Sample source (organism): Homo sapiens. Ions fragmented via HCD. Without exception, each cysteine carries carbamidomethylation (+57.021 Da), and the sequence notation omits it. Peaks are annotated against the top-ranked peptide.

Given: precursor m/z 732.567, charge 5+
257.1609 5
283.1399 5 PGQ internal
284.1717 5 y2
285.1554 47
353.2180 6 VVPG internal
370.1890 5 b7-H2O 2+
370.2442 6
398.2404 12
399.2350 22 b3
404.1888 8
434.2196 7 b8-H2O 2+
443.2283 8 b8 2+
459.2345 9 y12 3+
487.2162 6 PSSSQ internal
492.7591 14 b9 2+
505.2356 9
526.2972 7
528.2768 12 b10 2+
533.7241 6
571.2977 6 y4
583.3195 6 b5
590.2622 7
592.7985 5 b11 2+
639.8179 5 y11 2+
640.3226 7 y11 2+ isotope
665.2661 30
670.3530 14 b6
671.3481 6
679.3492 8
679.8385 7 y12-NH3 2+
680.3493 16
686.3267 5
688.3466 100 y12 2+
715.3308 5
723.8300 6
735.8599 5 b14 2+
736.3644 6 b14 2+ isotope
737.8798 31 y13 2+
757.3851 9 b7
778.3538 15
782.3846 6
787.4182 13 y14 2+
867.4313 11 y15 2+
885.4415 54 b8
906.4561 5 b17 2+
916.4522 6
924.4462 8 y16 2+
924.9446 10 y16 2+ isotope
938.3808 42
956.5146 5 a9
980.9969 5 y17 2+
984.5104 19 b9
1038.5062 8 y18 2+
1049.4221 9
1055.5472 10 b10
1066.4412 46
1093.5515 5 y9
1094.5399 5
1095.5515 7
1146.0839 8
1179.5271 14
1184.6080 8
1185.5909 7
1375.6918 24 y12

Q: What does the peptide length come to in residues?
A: Length: 33 residues.

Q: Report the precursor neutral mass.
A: A neutral mass of 3657.799 Da follows from (m/z − 1.00728) × 5.

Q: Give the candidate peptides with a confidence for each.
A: RIEPSSSQVAEGQTLDLNCVVPGQSHAQVTWHK - 99%

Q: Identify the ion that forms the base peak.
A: That's y12 2+ at m/z 688.3466, in other words the last 12 residues (PGQSHAQVTWHK), charge 2+.